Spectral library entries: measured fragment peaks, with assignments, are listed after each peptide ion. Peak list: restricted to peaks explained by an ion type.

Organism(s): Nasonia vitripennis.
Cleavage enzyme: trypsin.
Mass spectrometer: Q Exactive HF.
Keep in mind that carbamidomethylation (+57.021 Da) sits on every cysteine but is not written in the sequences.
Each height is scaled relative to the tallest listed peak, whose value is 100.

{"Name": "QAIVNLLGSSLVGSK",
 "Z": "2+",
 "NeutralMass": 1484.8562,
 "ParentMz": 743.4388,
 "ms2": [[129.102, 46, "y(1)-H2O+"], [130.086, 36, "y(1)-NH3+"], [147.113, 71, "y(1)+"], [172.107, 29, "a(2)+"], [182.092, 27, "b(2)-H2O+"], [200.102, 77, "b(2)+"], [291.165, 47, "y(3)+"], [296.160, 28, "b(3)-NH3+"], [313.187, 84, "b(3)+"], [390.233, 26, "y(4)+"], [622.356, 45, "b(6)-NH3+"], [847.487, 100, "y(9)+"], [960.569, 36, "y(10)+"], [1074.620, 74, "y(11)+"], [1173.682, 59, "y(12)+"]]}
Chance of being right: 99%

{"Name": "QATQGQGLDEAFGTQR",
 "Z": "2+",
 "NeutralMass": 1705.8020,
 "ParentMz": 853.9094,
 "ms2": [[172.108, 13, "a(2)+"], [175.119, 15, "y(1)+"], [182.092, 9, "b(2)-H2O+"], [183.076, 8, "b(2)-NH3+"], [186.088, 8, "int QG"], [200.103, 21, "b(2)+"], [212.103, 8, "int TQ-H2O"], [230.113, 19, "int TQ"], [283.140, 22, "b(3)-H2O+"], [284.122, 14, "b(3)-NH3+"], [287.133, 5, "int TQG"], [301.150, 18, "b(3)+"], [303.177, 11, "y(2)+"], [314.144, 6, "int QGQ"], [404.224, 8, "y(3)+"], [411.198, 10, "b(4)-H2O+"], [412.181, 10, "b(4)-NH3+"], [429.207, 4, "b(4)+"], [461.245, 48, "y(4)+"], [468.219, 7, "b(5)-H2O+"], [469.202, 15, "b(5)-NH3+"], [486.229, 10, "b(5)+"], [596.276, 6, "b(6)-H2O+"], [597.260, 7, "b(6)-NH3+"], [608.314, 33, "y(5)+"], [654.283, 19, "b(7)-NH3+"], [679.350, 32, "y(6)+"], [694.832, 7, "y(13)-H2O++"], [745.346, 4, "y(14)-H2O++"], [745.849, 4, "y(14)-NH3++"], [754.354, 4, "y(14)++"], [790.384, 6, "y(7)-H2O+"], [808.393, 37, "y(7)+"], [844.901, 82, "precursor-H2O++"], [881.410, 4, "b(9)-H2O+"], [923.419, 56, "y(8)+"], [1036.504, 21, "y(9)+"], [1093.525, 100, "y(10)+"], [1203.567, 4, "y(11)-H2O+"], [1204.557, 11, "y(11)-NH3+"], [1221.588, 16, "y(11)+"], [1261.582, 7, "y(12)-NH3+"], [1278.606, 82, "y(12)+"], [1389.641, 11, "y(13)-NH3+"], [1406.667, 15, "y(13)+"], [1507.715, 22, "y(14)+"]]}
Chance of being right: 99%

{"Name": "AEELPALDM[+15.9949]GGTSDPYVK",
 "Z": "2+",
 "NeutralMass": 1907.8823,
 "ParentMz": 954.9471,
 "ms2": [[136.075, 5, "Imm-Y"], [141.102, 6, "int PA-CO"], [147.112, 15, "y(1)+"], [169.097, 15, "int PA"], [173.092, 22, "a(2)+"], [201.086, 79, "b(2)+"], [215.138, 6, "int EL-CO"], [243.131, 6, "int EL"], [246.180, 11, "y(2)+"], [259.092, 5, "int EE"], [261.124, 6, "int PY"], [282.179, 9, "int LPA"], [330.128, 100, "b(3)+"], [360.191, 7, "int PYV"], [397.206, 18, "int PALD"], [415.219, 7, "a(4)+"], [443.213, 17, "b(4)+"], [506.295, 90, "y(4)+"], [540.263, 6, "b(5)+"], [611.302, 11, "b(6)+"], [621.320, 7, "y(5)+"], [701.845, 10, "y(14)-CH4SO++"], [708.353, 5, "y(6)+"], [724.390, 6, "b(7)+"], [733.842, 80, "y(14)++"], [790.388, 10, "y(15)++"], [866.421, 7, "y(8)+"], [1006.485, 8, "y(10)-CH4SO+"], [1070.475, 16, "y(10)+"], [1121.506, 13, "y(11)-CH4SO+"], [1185.504, 28, "y(11)+"], [1298.579, 13, "y(12)+"], [1369.625, 9, "y(13)+"], [1402.680, 35, "y(14)-CH4SO+"], [1448.657, 5, "y(14)-H2O+"], [1466.678, 73, "y(14)+"]]}
Chance of being right: 99%

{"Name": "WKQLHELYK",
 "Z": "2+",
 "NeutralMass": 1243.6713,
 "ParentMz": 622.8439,
 "ms2": [[86.097, 44, "Imm-L/I"], [101.071, 9, "Imm-Q"], [102.055, 9, "Imm-E"], [110.071, 41, "Imm-H"], [129.102, 100, "y(1)-H2O+"], [130.086, 21, "y(1)-NH3+"], [136.075, 22, "Imm-Y"], [147.112, 45, "y(1)+"], [159.091, 27, "Imm-W"], [223.154, 9, "int LH-CO"], [251.150, 7, "int LH"], [292.164, 5, "y(2)-H2O+"], [298.154, 33, "b(2)-NH3+"], [310.176, 13, "y(2)+"], [315.180, 8, "b(2)+"], [443.238, 8, "b(3)+"], [529.798, 9, "y(8)++"], [552.300, 6, "y(4)+"], [614.333, 25, "precursor-NH3++"], [689.364, 10, "y(5)+"], [802.441, 11, "y(6)+"], [912.480, 6, "y(7)-H2O+"], [913.467, 9, "y(7)-NH3+"], [930.502, 36, "y(7)+"], [1058.580, 8, "y(8)+"], [1098.565, 7, "b(8)+"]]}
Chance of being right: 99%

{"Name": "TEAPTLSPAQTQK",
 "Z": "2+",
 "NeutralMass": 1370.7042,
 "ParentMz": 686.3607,
 "ms2": [[101.071, 3, "Imm-Q"], [102.055, 5, "Imm-E"], [129.102, 100, "y(1)-H2O+"], [130.086, 4, "y(1)-NH3+"], [147.113, 12, "y(1)+"], [203.102, 13, "a(2)+"], [213.087, 3, "b(2)-H2O+"], [231.097, 37, "b(2)+"], [270.144, 4, "int APT"], [302.134, 11, "b(3)+"], [376.218, 4, "y(3)+"], [399.221, 3, "int PTLS"], [478.262, 3, "y(9)-H2O++"], [535.795, 23, "y(10)++"], [571.313, 6, "y(11)++"], [635.836, 6, "y(12)++"], [672.369, 28, "y(6)+"], [759.399, 28, "y(7)+"], [973.529, 11, "y(9)+"], [1070.582, 23, "y(10)+"], [1141.629, 7, "y(11)+"]]}
Chance of being right: 99%

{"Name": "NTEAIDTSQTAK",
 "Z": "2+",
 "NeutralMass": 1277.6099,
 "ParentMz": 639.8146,
 "ms2": [[101.072, 6, "Imm-Q"], [102.055, 9, "Imm-E"], [129.102, 38, "y(1)-H2O+"], [147.113, 13, "y(1)+"], [188.103, 49, "a(2)+"], [198.087, 25, "b(2)-H2O+"], [199.071, 10, "b(2)-NH3+"], [216.097, 100, "b(2)+"], [319.198, 11, "y(3)+"], [327.128, 25, "b(3)-H2O+"], [328.115, 7, "b(3)-NH3+"], [345.140, 24, "b(3)+"], [398.165, 14, "b(4)-H2O+"], [416.177, 24, "b(4)+"], [447.257, 7, "y(4)+"], [534.290, 11, "y(5)+"], [635.337, 29, "y(6)+"], [750.358, 94, "y(7)+"], [863.441, 68, "y(8)+"], [934.483, 67, "y(9)+"], [1045.519, 14, "y(10)-H2O+"], [1063.526, 37, "y(10)+"]]}
Chance of being right: 99%